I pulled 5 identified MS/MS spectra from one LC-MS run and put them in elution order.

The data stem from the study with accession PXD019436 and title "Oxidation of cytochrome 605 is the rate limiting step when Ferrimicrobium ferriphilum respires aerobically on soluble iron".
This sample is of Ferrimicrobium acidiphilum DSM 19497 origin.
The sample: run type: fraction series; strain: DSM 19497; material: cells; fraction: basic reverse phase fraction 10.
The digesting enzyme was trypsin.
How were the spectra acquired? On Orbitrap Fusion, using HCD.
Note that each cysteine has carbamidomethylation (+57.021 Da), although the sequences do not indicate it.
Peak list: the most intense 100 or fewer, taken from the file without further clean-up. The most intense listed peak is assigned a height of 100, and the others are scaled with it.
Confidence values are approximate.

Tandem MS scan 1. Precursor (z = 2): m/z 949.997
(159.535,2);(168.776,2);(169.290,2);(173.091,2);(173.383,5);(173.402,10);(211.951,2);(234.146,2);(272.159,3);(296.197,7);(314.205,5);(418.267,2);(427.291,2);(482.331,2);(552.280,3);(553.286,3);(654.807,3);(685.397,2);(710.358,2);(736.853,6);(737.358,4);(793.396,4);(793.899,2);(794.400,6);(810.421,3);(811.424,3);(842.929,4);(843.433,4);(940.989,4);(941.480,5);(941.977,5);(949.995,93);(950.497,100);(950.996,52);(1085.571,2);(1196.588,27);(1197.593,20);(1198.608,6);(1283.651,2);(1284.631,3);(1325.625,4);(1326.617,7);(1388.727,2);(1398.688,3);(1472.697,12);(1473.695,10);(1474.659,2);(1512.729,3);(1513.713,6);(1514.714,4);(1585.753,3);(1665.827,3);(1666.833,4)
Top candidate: LTVIFEPDHQTAEALSK
Confidence in the match: 0.90
Next best: n/a
Mods: none
Protein match: Histidine--tRNA ligase (hisS, A0A0D8FTV4)
Order not shown by the fragments: L1-T2, P7-E13, A14-L15, S16-K17
Explained peaks:
int(TA): 173.091
y2+: 234.146
int(ALS): 272.159
b3-H2O+: 296.197
b3+: 314.205
y4+: 418.267
b4+: 427.291
y12-NH3++: 654.807
b6-H2O+: 685.397
y13++: 736.853
y13++ iso1: 737.358
y14++: 793.396
y14++ iso1: 793.899
y15++: 842.929
y15++ iso1: 843.433
precursor-H2O++: 940.989
precursor++: 949.995
precursor++ iso1: 950.497
precursor++ iso2: 950.996
y11+: 1196.588
y11+ iso1: 1197.593
y12+: 1325.625
y13+: 1472.697
y13+ iso1: 1473.695
y15-H2O+: 1666.833

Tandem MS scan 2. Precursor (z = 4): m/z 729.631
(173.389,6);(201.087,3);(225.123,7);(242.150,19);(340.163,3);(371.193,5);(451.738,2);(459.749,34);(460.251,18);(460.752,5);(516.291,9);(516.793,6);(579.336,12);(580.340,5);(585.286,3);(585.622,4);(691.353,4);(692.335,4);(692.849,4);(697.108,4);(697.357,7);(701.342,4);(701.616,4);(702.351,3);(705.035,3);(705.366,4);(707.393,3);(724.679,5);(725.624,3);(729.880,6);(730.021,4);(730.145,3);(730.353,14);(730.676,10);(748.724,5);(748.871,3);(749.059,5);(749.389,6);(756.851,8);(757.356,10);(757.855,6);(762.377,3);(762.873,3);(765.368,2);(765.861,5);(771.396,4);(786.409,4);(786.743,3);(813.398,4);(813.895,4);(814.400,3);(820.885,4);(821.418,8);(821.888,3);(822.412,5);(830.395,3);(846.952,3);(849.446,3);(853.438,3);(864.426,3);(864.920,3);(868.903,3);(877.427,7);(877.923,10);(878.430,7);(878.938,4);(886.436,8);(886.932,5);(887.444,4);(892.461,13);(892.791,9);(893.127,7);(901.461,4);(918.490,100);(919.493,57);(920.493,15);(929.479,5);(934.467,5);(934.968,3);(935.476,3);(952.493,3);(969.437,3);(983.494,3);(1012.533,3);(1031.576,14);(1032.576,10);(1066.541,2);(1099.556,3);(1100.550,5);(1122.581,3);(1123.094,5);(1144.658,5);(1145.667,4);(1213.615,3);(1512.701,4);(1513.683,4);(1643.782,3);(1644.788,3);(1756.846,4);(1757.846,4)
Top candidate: IQESDVIARPDPDSFTILPNQPHVAR
Confidence in the match: 0.90
Next best: n/a
Mods: none
Protein match: Putative glutamine synthetase 2 (glnA2, A0A0D8FVH3)
Order not shown by the fragments: I1-Q2, S4-V6, I7-R9, P10-S14, F15-T16, P19-N20, P22-R26
Explained peaks:
b2-NH3+: 225.123
b2+: 242.150
int(PNQ): 340.163
b3+: 371.193
y8++: 459.749
y8++ iso1: 460.251
y8++ iso2: 460.752
y9++: 516.291
y9++ iso1: 516.793
y5+: 579.336
y5+ iso1: 580.340
y6+: 707.393
y20+++: 748.724
y20+++ iso1: 749.059
y20+++ iso2: 749.389
b14++: 762.377
b14++ iso1: 762.873
b16-H2O++: 877.427
b16-NH3++: 877.923
b16-NH3++ iso1: 878.430
b16-NH3++ iso2: 878.938
b16++: 886.436
b16++ iso1: 886.932
y8-NH3+: 901.461
y8+: 918.490
y8+ iso1: 919.493
y8+ iso2: 920.493
b17-NH3++: 934.467
b17-NH3++ iso1: 934.968
b17-NH3++ iso2: 935.476
y17++: 952.493
b9+: 1012.533
y9+: 1031.576
y9+ iso1: 1032.576
y20++: 1122.581
y10+: 1144.658
y10+ iso1: 1145.667

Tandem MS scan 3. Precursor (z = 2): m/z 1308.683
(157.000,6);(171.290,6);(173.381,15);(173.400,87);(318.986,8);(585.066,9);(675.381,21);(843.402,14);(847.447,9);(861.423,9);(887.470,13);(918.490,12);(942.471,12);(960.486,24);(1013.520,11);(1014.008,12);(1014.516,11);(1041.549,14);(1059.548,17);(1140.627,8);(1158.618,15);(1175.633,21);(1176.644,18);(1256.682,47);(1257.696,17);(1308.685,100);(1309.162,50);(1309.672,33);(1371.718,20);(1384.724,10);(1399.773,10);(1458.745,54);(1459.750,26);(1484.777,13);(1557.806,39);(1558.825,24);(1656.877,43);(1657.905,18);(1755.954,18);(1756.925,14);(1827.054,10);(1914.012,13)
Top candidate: TGLAMGATSAVVVSDPQLAGADALTTAK
Confidence in the match: 0.90
Next best: n/a
Mods: none
Protein match: Electron transfer flavoprotein subunit beta (etfB2, A0A0D8FTU7)
Order not shown by the fragments: T1-T8, S9-A10, P16-L18, G20-K28
Explained peaks:
b10-H2O+: 843.402
y9+: 847.447
b10+: 861.423
y10+: 918.490
b11-H2O+: 942.471
b11+: 960.486
b12-H2O+: 1041.549
b12+: 1059.548
b13-H2O+: 1140.627
b13+: 1158.618
y13+: 1256.682
y13+ iso1: 1257.696
precursor++: 1308.685
y14+: 1371.718
y15+: 1458.745
y15+ iso1: 1459.750
y16+: 1557.806
y17+: 1656.877
y18+: 1755.954
y20+: 1914.012

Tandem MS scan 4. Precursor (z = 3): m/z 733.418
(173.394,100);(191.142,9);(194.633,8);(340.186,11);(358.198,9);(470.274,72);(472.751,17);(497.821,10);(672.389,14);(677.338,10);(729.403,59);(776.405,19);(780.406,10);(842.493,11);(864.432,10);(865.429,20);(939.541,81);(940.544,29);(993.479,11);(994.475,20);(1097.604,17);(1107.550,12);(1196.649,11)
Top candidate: LLPLTAM(+15.99)FVVSAPLGAALNQR
Confidence in the match: 0.90
Next best: n/a
Mods: oxidation on M7
Protein match: Multidrug resistance protein Stp (stp1, A0A0D8FU50)
Order not shown by the fragments: L1-V10, S11-A12, A16-R21
Explained peaks:
y9++: 470.274
y6+: 672.389
int(PLTAM(+15.99)F): 677.338
y7+: 729.403
y8+: 842.493
y9+: 939.541
y9+ iso1: 940.544
y11+: 1097.604

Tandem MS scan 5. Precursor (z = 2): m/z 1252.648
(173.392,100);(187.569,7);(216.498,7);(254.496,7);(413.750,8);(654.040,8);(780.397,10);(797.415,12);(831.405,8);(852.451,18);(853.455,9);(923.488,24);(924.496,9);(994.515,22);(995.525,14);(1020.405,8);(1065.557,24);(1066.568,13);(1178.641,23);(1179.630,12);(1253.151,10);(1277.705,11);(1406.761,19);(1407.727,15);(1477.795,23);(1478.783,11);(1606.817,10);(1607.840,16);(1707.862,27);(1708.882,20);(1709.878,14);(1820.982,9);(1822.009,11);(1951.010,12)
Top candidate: ANQAGLEITEAEVLAAAGTTDFLAK
Confidence in the match: 0.90
Next best: n/a
Mods: none
Protein match: Polymerase/histidinol phosphatase N-terminal domain-containing protein (FEAC_09890, A0A0D8FYB4)
Order not shown by the fragments: A1-E7, G18-K25
Explained peaks:
b8-NH3+: 780.397
b8+: 797.415
y8+: 852.451
y8+ iso1: 853.455
y9+: 923.488
y9+ iso1: 924.496
y10+: 994.515
y10+ iso1: 995.525
y11+: 1065.557
y11+ iso1: 1066.568
y12+: 1178.641
y13+: 1277.705
y14+: 1406.761
y15+: 1477.795
y16+: 1606.817
y17+: 1707.862
y18+: 1820.982